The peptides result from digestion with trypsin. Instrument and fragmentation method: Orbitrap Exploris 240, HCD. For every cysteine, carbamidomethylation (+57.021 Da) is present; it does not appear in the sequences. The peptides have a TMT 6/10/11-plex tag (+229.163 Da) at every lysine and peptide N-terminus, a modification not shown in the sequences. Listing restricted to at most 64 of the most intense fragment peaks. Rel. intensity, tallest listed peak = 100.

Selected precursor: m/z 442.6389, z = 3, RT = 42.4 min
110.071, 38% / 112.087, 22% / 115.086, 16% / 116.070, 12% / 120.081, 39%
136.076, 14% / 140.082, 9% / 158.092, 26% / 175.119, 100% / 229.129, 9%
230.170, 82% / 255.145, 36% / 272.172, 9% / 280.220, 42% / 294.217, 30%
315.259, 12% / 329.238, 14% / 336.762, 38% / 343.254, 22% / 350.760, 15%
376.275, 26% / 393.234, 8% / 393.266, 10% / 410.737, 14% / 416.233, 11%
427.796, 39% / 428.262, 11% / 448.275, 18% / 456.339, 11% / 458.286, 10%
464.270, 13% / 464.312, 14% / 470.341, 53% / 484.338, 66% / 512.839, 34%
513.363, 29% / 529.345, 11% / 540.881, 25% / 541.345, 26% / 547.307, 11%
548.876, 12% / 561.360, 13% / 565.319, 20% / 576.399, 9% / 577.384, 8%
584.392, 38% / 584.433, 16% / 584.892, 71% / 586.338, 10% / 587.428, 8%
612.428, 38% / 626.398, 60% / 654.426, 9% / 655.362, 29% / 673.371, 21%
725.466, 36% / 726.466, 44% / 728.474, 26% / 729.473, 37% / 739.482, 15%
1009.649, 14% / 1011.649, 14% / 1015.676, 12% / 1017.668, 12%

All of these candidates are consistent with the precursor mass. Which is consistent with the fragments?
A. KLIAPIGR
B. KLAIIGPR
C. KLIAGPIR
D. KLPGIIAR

D.

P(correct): 99%
Matched peaks: 175.119 y1 | 529.345 y5 | 626.398 y6 | 739.482 y7 | 587.428 b1 | 294.217 b1^2 | 350.760 b2^2 | 427.796 b4^2 | 484.338 b5^2 | 540.881 b6^2 | 576.399 b7^2 | 158.092 y1-NH3 | 229.129 y2-NH3 | 112.087 immonium R-NH3 | 230.170 cleaved tag